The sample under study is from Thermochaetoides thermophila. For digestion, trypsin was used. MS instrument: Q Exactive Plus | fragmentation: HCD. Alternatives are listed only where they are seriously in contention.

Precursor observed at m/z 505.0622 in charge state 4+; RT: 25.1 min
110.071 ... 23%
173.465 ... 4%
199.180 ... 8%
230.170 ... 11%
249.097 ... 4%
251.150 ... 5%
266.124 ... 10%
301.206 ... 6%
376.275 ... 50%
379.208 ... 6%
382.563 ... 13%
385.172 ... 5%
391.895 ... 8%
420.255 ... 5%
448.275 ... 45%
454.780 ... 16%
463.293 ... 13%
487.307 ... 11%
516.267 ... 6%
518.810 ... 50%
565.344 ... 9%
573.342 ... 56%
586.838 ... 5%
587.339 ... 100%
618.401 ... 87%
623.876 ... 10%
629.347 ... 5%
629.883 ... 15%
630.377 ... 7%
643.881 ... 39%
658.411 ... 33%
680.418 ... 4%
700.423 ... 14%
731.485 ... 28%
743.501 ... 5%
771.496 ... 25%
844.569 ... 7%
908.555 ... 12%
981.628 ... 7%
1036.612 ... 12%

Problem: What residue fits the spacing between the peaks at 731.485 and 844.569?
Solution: The two peaks differ by 113.084; this matches leucine or isoleucine (L/I), residue mass 113.084.

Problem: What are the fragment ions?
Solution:
- H immonium, 110.071
- tag ion, 230.170
- internal-IH, 251.150
- internal-HQ, 266.124
- b1+, 301.206
- y1+, 376.275
- internal-IHQ, 379.208
- b8+++, 391.895
- b2+, 448.275
- b6++, 454.780
- y2-H2O+, 487.307
- internal-IHQH, 516.267
- b7++, 518.810
- b8++, 587.339
- y3+, 618.401
- y8++, 623.876
- b9++, 643.881
- b4+, 658.411
- y9++, 680.418
- b10++, 700.423
- y4+, 731.485
- a5+, 743.501
- b5+, 771.496
- y5+, 844.569
- b6+, 908.555
- y6+, 981.628
- b7+, 1036.612

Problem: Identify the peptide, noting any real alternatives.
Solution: {"(+229.16)-AFPLIHQHLLLEK(+229.16)": "99%"}

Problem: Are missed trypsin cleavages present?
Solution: No site was missed.

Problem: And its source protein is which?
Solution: Peptidase M20 dimerisation domain-containing protein (CTHT_0031810, G0S4V5, Chaetomium thermophilum), residues 143 to 155.

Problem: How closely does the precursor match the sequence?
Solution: The calculated m/z comes out at 505.0645, for an error of -4.6 ppm.

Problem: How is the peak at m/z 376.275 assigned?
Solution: Peak m/z 376.275 -> y1+: the last residue (K), charge 1+.